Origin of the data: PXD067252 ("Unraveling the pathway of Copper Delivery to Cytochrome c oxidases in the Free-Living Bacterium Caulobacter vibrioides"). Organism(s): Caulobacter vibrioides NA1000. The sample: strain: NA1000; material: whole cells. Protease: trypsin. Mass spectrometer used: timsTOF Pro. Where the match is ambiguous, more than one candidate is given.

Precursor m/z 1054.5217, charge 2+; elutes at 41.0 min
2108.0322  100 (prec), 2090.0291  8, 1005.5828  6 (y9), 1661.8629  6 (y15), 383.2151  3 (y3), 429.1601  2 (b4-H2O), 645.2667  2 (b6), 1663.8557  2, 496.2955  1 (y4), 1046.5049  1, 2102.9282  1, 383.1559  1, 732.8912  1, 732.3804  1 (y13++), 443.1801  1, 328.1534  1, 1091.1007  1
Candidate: EDTTPTPETMPLDALIAHR
Certainty: fairly confident
Modified residues: none
Elemental formula: C90H146N24O32S
Mass error: +1.6 ppm
Explained intensity: 87%
From protein: 2-oxoacid ferredoxin oxidoreductase Vor (vor, A0A0H3CCR2)
Position in protein: 926-944
Organism: Caulobacter vibrioides